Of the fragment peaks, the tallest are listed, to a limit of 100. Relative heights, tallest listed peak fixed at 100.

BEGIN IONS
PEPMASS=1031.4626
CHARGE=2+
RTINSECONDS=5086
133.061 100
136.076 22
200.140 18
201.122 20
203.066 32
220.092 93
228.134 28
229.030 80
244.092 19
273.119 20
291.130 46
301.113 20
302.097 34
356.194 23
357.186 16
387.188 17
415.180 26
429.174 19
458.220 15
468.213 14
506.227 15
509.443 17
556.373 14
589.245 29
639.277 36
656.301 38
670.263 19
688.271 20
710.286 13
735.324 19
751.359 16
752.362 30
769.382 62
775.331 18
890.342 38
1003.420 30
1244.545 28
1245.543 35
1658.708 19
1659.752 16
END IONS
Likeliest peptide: NLQDGQISDTGDLGEDIASN
Match probability: 0.90
Next best: none close
Molecular formula: C82H132N24O38 | Monoisotopic mass: 2060.9134 Da | Precursor mass error: -1.4 ppm | Bonds covered: 9 of 19 | Protein's organism: Homo sapiens | Measured neutral mass: 2060.911 Da | Order not fixed by the main ion series: N1-L2, D4-Q6, S8-D12, L13-D16
Assigned peaks:
133.061  y1+
200.140  a2+
201.122  internal IS
203.066  y2-NH3+
220.092  y2+
228.134  b2+
244.092  internal QD
273.119  y3-H2O+
291.130  y3+
301.113  internal QDG
302.097  internal GED
356.194  b3+
387.188  y4-NH3+
415.180  internal DLGE
429.174  internal QDGQ
639.277  b6-NH3+
656.301  b6+
688.271  y7-NH3+
752.362  b7-NH3+
769.382  b7+
1244.545  b12+
1245.543  b12+ isotope
1658.708  b16+

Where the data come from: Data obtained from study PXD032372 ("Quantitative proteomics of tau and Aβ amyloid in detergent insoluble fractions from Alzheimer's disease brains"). The biological source of the sample is Homo sapiens. Conditions of this sample: material: frontal cortex; clinical group: Alzheimer's disease. Peptides were produced with trypsin as the protease. Instrument: Orbitrap Eclipse (fragmentation by HCD).